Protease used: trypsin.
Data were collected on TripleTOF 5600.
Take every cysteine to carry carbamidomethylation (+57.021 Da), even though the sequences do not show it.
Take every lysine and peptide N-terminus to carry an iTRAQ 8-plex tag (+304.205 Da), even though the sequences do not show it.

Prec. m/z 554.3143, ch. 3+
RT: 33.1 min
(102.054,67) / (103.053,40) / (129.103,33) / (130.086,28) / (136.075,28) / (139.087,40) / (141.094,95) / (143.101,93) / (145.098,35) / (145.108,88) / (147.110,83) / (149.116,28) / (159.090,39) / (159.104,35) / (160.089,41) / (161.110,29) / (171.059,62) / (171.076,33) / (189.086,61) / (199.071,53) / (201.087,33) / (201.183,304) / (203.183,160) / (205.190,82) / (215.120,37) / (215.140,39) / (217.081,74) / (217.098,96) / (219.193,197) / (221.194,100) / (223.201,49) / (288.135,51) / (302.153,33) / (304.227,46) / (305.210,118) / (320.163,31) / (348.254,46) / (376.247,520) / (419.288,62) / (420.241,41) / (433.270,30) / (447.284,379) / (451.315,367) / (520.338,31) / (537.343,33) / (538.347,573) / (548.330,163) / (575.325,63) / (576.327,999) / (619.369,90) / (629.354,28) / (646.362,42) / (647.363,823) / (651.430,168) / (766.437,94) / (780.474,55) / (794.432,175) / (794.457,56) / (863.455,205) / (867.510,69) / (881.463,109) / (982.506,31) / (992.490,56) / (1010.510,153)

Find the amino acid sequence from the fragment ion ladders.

The precursor at m/z 554.3143, charge 3+, has a neutral mass of 1659.921 Da.

The y series is read from the C-terminus and starts from water plus a proton (19.018):
y1 451.315: +432.297 = K(+304.21)
y2 538.347: +87.032 = S
y3 651.430: +113.083 = L/I
y4 780.474: +129.044 = E
y5 867.510: +87.036 = S
Subtracting the last y ion from MH+: 793.42 = a gap of unknown composition

b ladder as read from the N-terminus, with a proton (1.007) as the base:
b1 376.247: +375.240 = A with the terminal +304.21
b2 447.284: +71.037 = A
b3 576.327: +129.043 = E
b4 647.363: +71.036 = A
b5 794.432: +147.069 = F
b6 881.463: +87.031 = S
b7 1010.510: +129.047 = E
(MH+ - H2O) less the final b ion: 632.41 = a gap of unknown composition

The peptide assignment is AAEAFSELSK, for which the calculated mass is 1659.929 Da. Note that the steps do not separate L from I.

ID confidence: firm, 99%
Labelled peaks: b3 = 576.327; b4 = 647.363; y2 = 538.347; b1 = 376.247; b2 = 447.284; y1 = 451.315; b6-H2O = 863.455; b5 = 794.432; y3 = 651.430; a3 = 548.330; b7 = 1010.510; cleaved tag = 305.210; b6 = 881.463; a5 = 766.437; a4 = 619.369; internal-SE = 217.081; y5 = 867.510; imm(E) = 102.054; a2 = 419.288; internal-SE-CO = 189.086; b7-H2O = 992.490; y4 = 780.474; internal-SE-H2O = 199.071; a1 = 348.254; internal-AE = 201.087; y2-H2O = 520.338; a7 = 982.506; b4-H2O = 629.354